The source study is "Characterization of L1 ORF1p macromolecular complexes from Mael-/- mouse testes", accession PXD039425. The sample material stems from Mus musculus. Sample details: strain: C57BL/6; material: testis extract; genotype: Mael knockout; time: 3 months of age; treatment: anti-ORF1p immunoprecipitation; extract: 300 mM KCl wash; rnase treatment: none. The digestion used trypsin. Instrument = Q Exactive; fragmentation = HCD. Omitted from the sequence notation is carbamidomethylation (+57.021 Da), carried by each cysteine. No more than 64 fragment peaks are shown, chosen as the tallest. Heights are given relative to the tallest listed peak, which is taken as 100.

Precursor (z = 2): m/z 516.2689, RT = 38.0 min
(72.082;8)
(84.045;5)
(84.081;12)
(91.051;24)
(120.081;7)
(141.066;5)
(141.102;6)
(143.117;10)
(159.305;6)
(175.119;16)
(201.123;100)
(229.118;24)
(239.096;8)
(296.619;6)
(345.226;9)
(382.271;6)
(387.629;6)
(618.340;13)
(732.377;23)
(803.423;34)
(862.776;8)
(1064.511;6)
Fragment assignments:
72.082,Imm-V
175.119,y1
201.123,a2
229.118,b2
345.226,y3
618.340,y5
732.377,y6
803.423,y7
Peptide: DIANCLAVR (99%)
PTMs: only the fixed ones | Elemental formula: C42H74N14O14S | Mass error: +0.3 ppm | Bond coverage: 5 of 8 | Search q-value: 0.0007 | Species: Mus musculus | Order not shown by the fragments: D1-I2, C5-L6, A7-V8